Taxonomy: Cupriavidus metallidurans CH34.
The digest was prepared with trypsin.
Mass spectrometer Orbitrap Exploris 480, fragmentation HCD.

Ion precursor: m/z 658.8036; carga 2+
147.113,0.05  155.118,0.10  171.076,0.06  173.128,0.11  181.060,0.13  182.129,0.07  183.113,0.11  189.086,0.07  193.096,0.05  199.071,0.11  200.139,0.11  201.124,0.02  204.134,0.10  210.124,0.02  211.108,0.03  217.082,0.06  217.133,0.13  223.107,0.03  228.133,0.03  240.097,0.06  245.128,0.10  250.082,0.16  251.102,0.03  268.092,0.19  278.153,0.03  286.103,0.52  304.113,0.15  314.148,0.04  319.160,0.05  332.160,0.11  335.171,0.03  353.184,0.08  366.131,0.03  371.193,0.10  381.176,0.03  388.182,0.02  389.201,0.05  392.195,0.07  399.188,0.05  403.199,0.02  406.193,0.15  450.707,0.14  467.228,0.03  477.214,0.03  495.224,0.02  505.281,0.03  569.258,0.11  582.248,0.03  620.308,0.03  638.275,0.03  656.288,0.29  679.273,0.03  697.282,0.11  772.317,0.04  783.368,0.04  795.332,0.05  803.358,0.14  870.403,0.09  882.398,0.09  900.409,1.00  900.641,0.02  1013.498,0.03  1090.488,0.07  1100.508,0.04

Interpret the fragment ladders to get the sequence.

A precursor at m/z 658.8036 with charge 2+ means a neutral mass of 1315.593 Da.

y series read C-terminus first; origin at water plus a proton (19.018):
y1 147.113: +128.095 = K
y2 204.134: +57.021 = G
y3 319.160: +115.026 = D
y4 406.193: +87.033 = S
y5 569.258: +163.065 = Y
y6 656.288: +87.030 = S
y7 803.358: +147.070 = F
y8 900.409: +97.051 = P
y9 1013.498: +113.089 = L/I
Between the last y ion and the whole peptide (MH+): 303.10 = residues left unassigned

b ions, from the N-terminus, starting at a proton (1.007):
b2 217.082: +216.075 = maybe D + T, or E + S; order not shown
b3 304.113: +87.031 = S

Reading, N- to C-terminus: {216.075}SLPFSYSDGK (unresolved stretches are given as masses). Read L as L or I.

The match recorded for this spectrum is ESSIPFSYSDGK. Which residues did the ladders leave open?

- ES: calculated 216.075, observed 216.075
Whole peptide: calculated 1315.593 Da, measured 1315.593.

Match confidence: high, 99%
Peak labels:
147.113 → y1
173.128 → internal-SI-28
183.113 → internal-SI-18
189.086 → a2
199.071 → b2-18
201.124 → internal-SI
204.134 → y2
217.082 → b2
217.133 → internal-PF-28
223.107 → internal-SY-28
245.128 → internal-PF
251.102 → internal-SY
286.103 → b3-18
304.113 → b3
314.148 → internal-PFS-18
319.160 → y3
332.160 → internal-PFS
366.131 → internal-YSD
388.182 → y4-18
399.188 → b4-18
406.193 → y4
450.707 → y8^2
495.224 → internal-PFSY
569.258 → y5
638.275 → y6-18
656.288 → y6
697.282 → internal-PFSYSD
803.358 → y7
882.398 → y8-18
900.409 → y8
1013.498 → y9
Likely also present: QVGYSYDINMK/2 at m/z 659.31, with b2 228.133, y2 278.153, y3 392.195, y4 505.281, y5 620.308, y6 783.368, y7 870.403, y9 1090.488